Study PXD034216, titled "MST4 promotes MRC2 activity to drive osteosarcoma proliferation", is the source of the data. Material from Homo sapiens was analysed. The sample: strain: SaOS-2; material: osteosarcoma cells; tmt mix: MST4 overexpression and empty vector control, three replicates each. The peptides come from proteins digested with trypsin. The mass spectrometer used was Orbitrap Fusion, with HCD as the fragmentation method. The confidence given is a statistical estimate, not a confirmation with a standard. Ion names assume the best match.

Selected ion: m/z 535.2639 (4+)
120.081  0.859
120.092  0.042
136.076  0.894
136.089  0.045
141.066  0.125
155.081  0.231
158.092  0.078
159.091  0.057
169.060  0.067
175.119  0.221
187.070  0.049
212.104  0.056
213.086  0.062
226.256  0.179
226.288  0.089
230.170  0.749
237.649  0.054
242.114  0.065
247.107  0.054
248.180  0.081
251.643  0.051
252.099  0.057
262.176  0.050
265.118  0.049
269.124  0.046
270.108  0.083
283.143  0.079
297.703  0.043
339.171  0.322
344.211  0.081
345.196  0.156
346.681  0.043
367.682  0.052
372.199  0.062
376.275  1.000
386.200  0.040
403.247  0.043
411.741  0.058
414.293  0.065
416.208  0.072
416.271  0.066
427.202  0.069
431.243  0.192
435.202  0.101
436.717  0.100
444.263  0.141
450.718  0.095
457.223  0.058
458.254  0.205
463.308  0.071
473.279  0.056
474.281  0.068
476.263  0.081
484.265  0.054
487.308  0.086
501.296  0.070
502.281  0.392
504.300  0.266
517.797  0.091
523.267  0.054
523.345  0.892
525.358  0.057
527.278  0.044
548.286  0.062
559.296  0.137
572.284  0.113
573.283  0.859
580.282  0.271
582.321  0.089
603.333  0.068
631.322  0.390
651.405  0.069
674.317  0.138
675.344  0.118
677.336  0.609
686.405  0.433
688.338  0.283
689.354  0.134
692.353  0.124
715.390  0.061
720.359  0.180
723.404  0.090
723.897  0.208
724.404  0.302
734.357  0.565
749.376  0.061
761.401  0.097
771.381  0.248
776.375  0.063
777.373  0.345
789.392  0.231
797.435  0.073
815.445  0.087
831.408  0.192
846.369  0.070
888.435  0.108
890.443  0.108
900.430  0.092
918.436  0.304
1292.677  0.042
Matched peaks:
ion	m/z
y1 +R	175.119
y3 +ME	435.202
y4 +L	548.286
y5 +E	677.336
y5++	339.171
y6++ +K(+229.16)	517.797
y7++ +E	582.321
y8 +E	1292.677
y9++ +G	675.344
b1 +(+229.16)-D	345.196
b2 +V	444.263
b3 +D	559.296
b4 +D	674.317
b6 +DG	846.369
y1-NH3	158.092
y13-H2O++	888.435
a2	416.271
tag ion	230.170
Match: (+229.16)-DVDDDGEEK(+229.16)ELMER (90%)
Monoisotopic mass: 2137.0251 Da
Share of listed intensity explained: 19%
Backbone bonds with an ion: 12 of 13
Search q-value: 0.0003
Protein match: ATP-binding cassette sub-family F member 1 (ABCF1, Q8NE71)
Position in protein: 87-100
Taxon: Homo sapiens
Order not fixed by the main ion series: M12-E13